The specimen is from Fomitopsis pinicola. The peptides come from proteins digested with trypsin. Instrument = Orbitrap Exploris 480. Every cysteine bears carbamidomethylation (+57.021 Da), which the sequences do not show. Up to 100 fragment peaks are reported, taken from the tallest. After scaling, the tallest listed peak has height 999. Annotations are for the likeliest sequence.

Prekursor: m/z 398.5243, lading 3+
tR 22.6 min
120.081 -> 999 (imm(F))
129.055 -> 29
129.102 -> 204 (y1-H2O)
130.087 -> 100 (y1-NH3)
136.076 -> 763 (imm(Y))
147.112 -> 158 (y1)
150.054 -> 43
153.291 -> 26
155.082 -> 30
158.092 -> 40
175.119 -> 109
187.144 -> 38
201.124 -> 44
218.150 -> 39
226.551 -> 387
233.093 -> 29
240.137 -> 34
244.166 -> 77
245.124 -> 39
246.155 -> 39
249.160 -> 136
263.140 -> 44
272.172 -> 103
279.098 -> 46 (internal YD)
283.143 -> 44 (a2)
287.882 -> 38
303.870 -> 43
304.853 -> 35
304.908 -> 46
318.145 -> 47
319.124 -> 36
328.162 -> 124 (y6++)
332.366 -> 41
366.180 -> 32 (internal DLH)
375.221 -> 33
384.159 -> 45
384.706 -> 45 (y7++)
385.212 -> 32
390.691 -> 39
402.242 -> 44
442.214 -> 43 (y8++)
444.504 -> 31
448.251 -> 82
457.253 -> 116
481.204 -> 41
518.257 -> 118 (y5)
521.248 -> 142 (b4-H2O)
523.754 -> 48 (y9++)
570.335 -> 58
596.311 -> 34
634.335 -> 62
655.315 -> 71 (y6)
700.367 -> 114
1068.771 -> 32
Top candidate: FYDLHGEGQK
Reliability: 0.99
Modified residues: none
Elemental formula: C54H76N14O17
Calculated mass: 1192.5513 Da
Precursor error: -0.2 ppm
Share of listed intensity explained: 56%